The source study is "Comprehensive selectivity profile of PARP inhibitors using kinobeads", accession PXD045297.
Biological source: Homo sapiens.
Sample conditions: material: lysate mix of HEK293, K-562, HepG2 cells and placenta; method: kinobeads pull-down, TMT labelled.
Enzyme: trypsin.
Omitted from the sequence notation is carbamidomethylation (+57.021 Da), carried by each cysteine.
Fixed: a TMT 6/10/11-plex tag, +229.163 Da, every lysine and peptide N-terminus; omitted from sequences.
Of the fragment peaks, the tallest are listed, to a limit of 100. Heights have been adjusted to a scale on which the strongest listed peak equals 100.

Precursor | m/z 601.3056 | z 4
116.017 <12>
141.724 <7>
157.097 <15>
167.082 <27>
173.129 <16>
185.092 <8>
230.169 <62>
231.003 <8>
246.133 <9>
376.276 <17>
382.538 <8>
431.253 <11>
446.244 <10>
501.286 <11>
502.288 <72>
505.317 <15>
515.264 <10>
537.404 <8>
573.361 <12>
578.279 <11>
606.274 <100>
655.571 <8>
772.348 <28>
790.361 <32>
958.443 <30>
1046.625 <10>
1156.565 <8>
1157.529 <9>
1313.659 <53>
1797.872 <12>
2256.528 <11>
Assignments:
| m/z | ion |
|---|---|
| 376.276 | y(1) +K |
| 505.317 | y(2) +E |
| 1313.659 | y(9) |
| 446.244 | b(2) +ES |
| 606.274 | b(3) +C |
| 790.361 | b(5) +PS |
| 772.348 | b(5)-H2O |
| 958.443 | b(7)-H2O |
| 578.279 | a(3) |
| 157.097 | internal PS-CO |
| 167.082 | internal PS-H2O |
| 185.092 | internal PS |
| 230.169 | tag ion |
Peptide: ESCPSVSIPSSDEHREK (probable, 90%)
Modifications: only the fixed ones
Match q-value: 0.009
Taxon: Homo sapiens
Precursor neutral mass: 2401.193 Da
Order taken from the database: E1-S2, P4-S5, V6-I8, P9-R15